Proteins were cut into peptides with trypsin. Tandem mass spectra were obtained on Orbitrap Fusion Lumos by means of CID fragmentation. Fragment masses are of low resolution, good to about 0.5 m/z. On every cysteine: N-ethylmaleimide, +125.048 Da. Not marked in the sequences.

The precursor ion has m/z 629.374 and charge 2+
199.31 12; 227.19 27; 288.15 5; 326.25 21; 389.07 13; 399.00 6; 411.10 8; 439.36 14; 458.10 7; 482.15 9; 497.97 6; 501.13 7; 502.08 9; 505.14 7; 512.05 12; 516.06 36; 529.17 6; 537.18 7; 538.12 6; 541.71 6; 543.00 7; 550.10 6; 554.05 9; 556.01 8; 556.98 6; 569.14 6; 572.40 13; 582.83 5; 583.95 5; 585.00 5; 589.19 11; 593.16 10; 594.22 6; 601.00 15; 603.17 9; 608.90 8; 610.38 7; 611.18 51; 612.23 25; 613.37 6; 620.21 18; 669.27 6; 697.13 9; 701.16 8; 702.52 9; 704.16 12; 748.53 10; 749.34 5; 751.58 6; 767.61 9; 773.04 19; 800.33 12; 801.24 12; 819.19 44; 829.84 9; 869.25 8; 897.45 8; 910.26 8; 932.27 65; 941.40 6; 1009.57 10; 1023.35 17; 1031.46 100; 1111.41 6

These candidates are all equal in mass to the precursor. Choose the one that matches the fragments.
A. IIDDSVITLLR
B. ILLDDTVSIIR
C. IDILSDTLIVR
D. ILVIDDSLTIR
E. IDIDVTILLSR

Chosen: D (ILVIDDSLTIR). b and y ions that find a matching peak: 7 for A, 5 for B, 2 for C, 16 for D and 5 for E.

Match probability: 99%
Fragment assignments: 1031.46 = y9, 932.27 = y8, 819.19 = y7, 516.06 = y9++, 227.19 = b2, 326.25 = b3, 620.21 = precursor-H2O++, 439.36 = b4, 389.07 = y3, 801.24 = y7-H2O, 704.16 = y6, 589.19 = y5, 502.08 = y4, 554.05 = b5, 869.25 = b8, 411.10 = a4, 669.27 = b6, 288.15 = y2